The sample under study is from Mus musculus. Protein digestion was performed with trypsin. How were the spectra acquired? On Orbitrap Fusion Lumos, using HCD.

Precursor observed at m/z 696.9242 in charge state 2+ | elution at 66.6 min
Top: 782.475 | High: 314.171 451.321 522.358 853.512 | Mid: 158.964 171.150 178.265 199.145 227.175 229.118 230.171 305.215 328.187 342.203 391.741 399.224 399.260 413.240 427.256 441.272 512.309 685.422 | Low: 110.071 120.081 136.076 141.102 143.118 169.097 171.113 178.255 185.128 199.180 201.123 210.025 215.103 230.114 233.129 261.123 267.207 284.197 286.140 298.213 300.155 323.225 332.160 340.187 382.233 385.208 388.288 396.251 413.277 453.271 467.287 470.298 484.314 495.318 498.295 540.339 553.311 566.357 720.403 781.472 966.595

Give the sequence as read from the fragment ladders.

A neutral mass of 1391.834 Da follows from the precursor at m/z 696.9242 with charge 2+.

In the y series, reading runs from the C-terminus and begins at water plus a proton (19.018):
y1 451.321: +432.303 = K(+304.21)
y2 522.358: +71.037 = A
y3 685.422: +163.064 = Y
y4 782.475: +97.053 = P
y5 853.512: +71.037 = A
y6 966.595: +113.083 = L/I
From the last y ion to the intact peptide (MH+): 426.25 = an unread stretch

The b series is read from the N-terminus and starts from a proton (1.007):
b2 199.145: +198.138 = tentatively V + V
b3 314.171: +115.026 = D
b4 427.256: +113.085 = L/I
b5 540.339: +113.083 = L/I

These singly charged ions give only part of the sequence: [198.138 Da]DLLAPYAK[+304.2071]. L stands for leucine or isoleucine, which have the same mass.

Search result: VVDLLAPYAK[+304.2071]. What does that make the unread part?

Gap 198.138 -> VV (198.137)
The whole peptide comes to 1391.835 Da, against 1391.834 measured.

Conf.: 99%
Matched peaks: 782.475 is y4, 314.171 is b3, 522.358 is y2, 451.321 is y1, 853.512 is y5, 342.203 is internal DLL, 413.240 is internal DLLA, 427.256 is b4, 685.422 is y3, 328.187 is internal VDL, 229.118 is internal DL, 441.272 is internal VDLL, 399.260 is a4, 171.150 is a2, 199.145 is b2, 227.175 is internal LL, 305.215 is cleaved tag, 298.213 is internal LLA, 966.595 is y6, 201.123 is internal DL-CO, 233.129 is internal PY-CO, 261.123 is internal PY, 199.180 is internal LL-CO, 185.128 is internal LA, 136.076 is Imm-Y, 540.339 is b5, 332.160 is internal APY, 169.097 is internal AP, 215.103 is internal VD, 141.102 is internal AP-CO